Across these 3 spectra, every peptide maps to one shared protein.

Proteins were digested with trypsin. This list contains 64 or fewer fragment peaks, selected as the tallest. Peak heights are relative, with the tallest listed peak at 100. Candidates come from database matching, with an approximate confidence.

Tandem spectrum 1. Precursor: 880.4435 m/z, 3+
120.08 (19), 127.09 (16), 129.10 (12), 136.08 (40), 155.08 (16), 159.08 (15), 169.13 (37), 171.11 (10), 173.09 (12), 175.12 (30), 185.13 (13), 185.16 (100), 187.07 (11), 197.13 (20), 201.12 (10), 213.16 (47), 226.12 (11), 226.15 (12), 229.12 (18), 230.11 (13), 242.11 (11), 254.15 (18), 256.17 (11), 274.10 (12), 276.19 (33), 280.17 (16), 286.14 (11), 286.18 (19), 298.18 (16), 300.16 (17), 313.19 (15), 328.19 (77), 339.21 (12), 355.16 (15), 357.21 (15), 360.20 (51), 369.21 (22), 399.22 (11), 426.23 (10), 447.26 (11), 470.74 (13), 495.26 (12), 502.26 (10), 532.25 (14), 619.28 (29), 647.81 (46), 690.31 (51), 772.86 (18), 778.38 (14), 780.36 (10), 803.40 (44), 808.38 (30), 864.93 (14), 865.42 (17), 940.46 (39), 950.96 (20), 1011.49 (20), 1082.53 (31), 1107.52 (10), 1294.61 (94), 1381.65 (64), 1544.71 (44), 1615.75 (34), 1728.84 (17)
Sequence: VLDASGPVTALAYSPDAAHLASGDANR
Chance of being right: 99%
Peak labels: 175.12: y1+ +R, 360.20: y3+ +AN, 532.25: y5+ +GD, 619.28: y6+ +S, 690.31: y7+ +A, 803.40: y8+ +L, 940.46: y9+ +H, 470.74: y9++, 1011.49: y10+ +A, 1082.53: y11+ +A, 1294.61: y13+ +PD, 647.81: y13++, 1381.65: y14+ +S, 1544.71: y15+ +Y, 772.86: y15++, 1615.75: y16+ +A, 808.38: y16++, 1728.84: y17+ +L, 864.93: y17++, 950.96: y19++ +TA, 213.16: b2+ +VL, 328.19: b3+ +D, 399.22: b4+ +A, 185.16: a2+, 127.09: int. GP-CO, 155.08: int. GP, 159.08: int. AS, 169.13: int. PV-CO, 173.09: int. TA, 185.13: int. AL, 187.07: int. DA, 197.13: int. PV, 201.12: int. VT, 229.12: int. LD, 242.11: int. SGP, 254.15: int. GPV, 256.17: int. ALA, 274.10: int. DAS, 280.17: int. PVT-H2O, 286.18: int. TAL, 298.18: int. PVT, 300.16: int. LDA, 355.16: int. PDAA, 357.21: int. TALA, 369.21: int. PVTA, 136.08: immonium Y

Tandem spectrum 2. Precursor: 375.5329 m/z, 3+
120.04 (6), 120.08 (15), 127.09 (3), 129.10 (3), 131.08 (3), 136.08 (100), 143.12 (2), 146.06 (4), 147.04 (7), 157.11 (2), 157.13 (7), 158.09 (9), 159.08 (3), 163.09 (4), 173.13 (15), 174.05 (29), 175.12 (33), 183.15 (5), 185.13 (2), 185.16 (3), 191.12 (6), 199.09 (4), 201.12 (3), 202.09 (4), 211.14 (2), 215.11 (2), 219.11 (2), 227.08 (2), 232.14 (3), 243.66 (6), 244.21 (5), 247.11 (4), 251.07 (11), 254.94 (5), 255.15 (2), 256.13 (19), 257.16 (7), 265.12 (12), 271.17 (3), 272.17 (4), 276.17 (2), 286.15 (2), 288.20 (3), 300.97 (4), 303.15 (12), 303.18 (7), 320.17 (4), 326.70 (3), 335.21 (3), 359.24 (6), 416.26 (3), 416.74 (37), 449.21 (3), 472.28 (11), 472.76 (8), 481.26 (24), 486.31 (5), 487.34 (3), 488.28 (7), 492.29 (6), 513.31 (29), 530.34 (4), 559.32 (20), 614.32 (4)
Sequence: YEYRPLAGR
Chance of being right: 99%
Peak labels: 175.12: y1+ +R, 232.14: y2+ +G, 303.18: y3+ +A, 416.26: y4+ +L, 513.31: y5+ +P, 257.16: y5++, 335.21: y6++ +R, 416.74: y7++ +Y, 481.26: y8++ +E, 157.11: y1-H2O+, 158.09: y1-NH3+, 215.11: y2-NH3+, 286.15: y3-NH3+, 326.70: y6-NH3++, 265.12: a2+, 157.13: int. LA-CO, 183.15: int. PL-CO, 185.13: int. LA, 211.14: int. PL, 320.17: int. YR, 449.21: int. EYR, 136.08: immonium Y

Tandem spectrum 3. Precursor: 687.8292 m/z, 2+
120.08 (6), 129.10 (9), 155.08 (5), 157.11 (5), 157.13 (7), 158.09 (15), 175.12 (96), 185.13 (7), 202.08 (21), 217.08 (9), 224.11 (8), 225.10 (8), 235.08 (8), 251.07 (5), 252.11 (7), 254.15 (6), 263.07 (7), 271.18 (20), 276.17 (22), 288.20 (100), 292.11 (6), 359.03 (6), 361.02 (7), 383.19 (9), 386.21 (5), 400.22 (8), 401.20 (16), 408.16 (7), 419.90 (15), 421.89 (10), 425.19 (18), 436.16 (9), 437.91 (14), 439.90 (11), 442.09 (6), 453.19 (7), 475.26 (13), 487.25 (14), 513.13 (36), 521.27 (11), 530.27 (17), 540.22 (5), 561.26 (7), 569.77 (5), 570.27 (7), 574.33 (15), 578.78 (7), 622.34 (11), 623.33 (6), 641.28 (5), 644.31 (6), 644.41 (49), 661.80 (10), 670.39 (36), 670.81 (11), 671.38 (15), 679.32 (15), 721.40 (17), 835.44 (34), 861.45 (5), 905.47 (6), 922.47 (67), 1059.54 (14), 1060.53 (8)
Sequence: SNNHSNFVNSVR
Chance of being right: 99%
Peak labels: 175.12: y1+ +R, 475.26: y4+ +NSV, 574.33: y5+ +V, 721.40: y6+ +F, 835.44: y7+ +N, 922.47: y8+ +S, 1059.54: y9+ +H, 530.27: y9++, 644.31: y11++ +NN, 202.08: b2+ +SN, 453.19: b4+ +NH, 540.22: b5+ +S, 157.11: y1-H2O+, 158.09: y1-NH3+, 521.27: y9-H2O++, 578.78: y10-NH3++, 436.16: b4-NH3+, 425.19: a4+, 679.32: p-NH3++, 400.22: int. VNSV, 120.08: immonium F

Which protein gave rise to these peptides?
Uncharacterized protein (PTSG_10906, F2URC4, Salpingoeca rosetta).

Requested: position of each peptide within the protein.
YEYRPLAGR (162-170), SNNHSNFVNSVR (251-262), VLDASGPVTALAYSPDAAHLASGDANR (541-567).

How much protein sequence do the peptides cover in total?
That is 48 of 664 residues, so 7%.